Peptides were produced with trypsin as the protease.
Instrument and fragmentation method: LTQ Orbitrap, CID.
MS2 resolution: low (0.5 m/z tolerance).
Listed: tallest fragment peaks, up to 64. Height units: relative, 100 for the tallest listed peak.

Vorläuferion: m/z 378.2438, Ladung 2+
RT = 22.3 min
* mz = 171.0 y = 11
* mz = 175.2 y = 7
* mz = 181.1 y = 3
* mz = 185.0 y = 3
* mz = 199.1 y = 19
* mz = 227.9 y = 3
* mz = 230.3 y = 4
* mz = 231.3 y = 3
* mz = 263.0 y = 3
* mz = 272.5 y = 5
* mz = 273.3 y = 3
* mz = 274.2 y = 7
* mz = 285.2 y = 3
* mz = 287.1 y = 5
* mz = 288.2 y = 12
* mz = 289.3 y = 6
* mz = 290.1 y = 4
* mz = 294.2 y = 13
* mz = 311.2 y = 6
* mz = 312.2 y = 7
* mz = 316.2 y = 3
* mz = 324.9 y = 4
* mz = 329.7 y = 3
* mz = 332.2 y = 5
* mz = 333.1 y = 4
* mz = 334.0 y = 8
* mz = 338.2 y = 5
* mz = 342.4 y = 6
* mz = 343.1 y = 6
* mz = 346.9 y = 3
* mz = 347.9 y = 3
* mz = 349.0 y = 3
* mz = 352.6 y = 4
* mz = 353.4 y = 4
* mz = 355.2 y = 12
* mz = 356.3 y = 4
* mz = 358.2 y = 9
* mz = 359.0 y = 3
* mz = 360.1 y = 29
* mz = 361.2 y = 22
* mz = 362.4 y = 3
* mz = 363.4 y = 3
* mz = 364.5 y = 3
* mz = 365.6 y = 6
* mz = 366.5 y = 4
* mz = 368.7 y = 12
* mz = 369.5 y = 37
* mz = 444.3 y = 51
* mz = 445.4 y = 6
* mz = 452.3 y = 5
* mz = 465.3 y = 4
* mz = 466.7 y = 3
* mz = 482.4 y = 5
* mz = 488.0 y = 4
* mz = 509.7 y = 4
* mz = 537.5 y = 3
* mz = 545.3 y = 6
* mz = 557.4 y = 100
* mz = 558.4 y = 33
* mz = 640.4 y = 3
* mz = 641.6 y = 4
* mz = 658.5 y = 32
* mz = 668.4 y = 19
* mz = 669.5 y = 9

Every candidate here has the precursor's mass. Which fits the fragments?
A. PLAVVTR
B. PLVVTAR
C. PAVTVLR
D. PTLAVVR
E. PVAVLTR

Option: D; peptide: PTLAVVR. Count the b and y ions that match: 5 for A, 6 for B, 7 for C, 9 for D and 4 for E.

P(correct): 0.95
What each peak is:
175.2 y1
274.2 y2
444.3 y4
557.4 y5
658.5 y6
199.1 b2
312.2 b3
482.4 b5
640.4 y6-H2O
181.1 b2-H2O
294.2 b3-H2O
171.0 a2
355.2 y3-H2O or a4
369.5 precursor-H2O^2
445.4 y4 M+1
558.4 y5 M+1